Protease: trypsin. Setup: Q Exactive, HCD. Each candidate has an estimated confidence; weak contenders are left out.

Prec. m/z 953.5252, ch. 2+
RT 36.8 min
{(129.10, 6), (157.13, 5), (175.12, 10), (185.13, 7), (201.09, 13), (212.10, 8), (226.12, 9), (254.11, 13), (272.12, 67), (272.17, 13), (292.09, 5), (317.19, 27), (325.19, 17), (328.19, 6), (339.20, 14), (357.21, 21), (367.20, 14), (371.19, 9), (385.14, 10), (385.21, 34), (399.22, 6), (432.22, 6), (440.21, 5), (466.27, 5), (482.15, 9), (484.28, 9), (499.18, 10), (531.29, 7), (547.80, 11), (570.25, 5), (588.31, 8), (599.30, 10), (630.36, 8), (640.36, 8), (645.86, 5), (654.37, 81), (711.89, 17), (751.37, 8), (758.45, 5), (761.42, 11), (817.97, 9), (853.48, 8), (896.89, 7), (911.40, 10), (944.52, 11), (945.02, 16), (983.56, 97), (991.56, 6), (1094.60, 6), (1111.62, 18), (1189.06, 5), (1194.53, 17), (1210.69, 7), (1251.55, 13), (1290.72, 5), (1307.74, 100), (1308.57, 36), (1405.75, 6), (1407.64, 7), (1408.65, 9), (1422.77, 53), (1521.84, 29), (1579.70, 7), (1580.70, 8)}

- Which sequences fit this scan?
  EAAIVDPVQPQKVVDAAR, 0.99

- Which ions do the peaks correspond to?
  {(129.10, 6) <?>, (157.13, 5) <int. AI-CO>, (175.12, 10) <y1>, (185.13, 7) <int. AI>, (201.09, 13) <b2>, (212.10, 8) <?>, (226.12, 9) <int. QP>, (254.11, 13) <b3-H2O>, (272.12, 67) <b3>, (272.17, 13) <?>, (292.09, 5) <?>, (317.19, 27) <y3>, (325.19, 17) <int. PVQ>, (328.19, 6) <int. IVD>, (339.20, 14) <?>, (357.21, 21) <a4>, (367.20, 14) <b4-H2O>, (371.19, 9) <?>, (385.14, 10) <?>, (385.21, 34) <b4>, (399.22, 6) <int. AIVD>, (432.22, 6) <y4>, (440.21, 5) <int. DPVQ>, (466.27, 5) <b5-H2O>, (482.15, 9) <?>, (484.28, 9) <b5>, (499.18, 10) <?>, (531.29, 7) <y5>, (547.80, 11) <y10-NH3++>, (570.25, 5) <?>, (588.31, 8) <?>, (599.30, 10) <b6>, (630.36, 8) <y6>, (640.36, 8) <?>, (645.86, 5) <y12-NH3++>, (654.37, 81) <y12++>, (711.89, 17) <y13++>, (751.37, 8) <?>, (758.45, 5) <y7>, (761.42, 11) <y14++>, (817.97, 9) <y15++>, (853.48, 8) <y16++>, (896.89, 7) <?>, (911.40, 10) <?>, (944.52, 11) <precursor-H2O++>, (945.02, 16) <precursor-NH3++>, (983.56, 97) <y9>, (991.56, 6) <?>, (1094.60, 6) <y10-NH3>, (1111.62, 18) <y10>, (1189.06, 5) <?>, (1194.53, 17) <?>, (1210.69, 7) <y11>, (1251.55, 13) <?>, (1290.72, 5) <y12-NH3>, (1307.74, 100) <y12>, (1308.57, 36) <?>, (1405.75, 6) <y13-NH3>, (1407.64, 7) <?>, (1408.65, 9) <?>, (1422.77, 53) <y13>, (1521.84, 29) <y14>, (1579.70, 7) <?>, (1580.70, 8) <?>}
Apparently also in the isolation window: NPDGDVGGPWC[Carbamidomethyl]YTTNPR (2+), giving b2 212.10, y2 272.17, b5 499.18, y5 588.31, y6 751.37, y7 911.40, y9 1194.53, y10 1251.55, y11 1308.57, y12 1407.64, y14 1579.70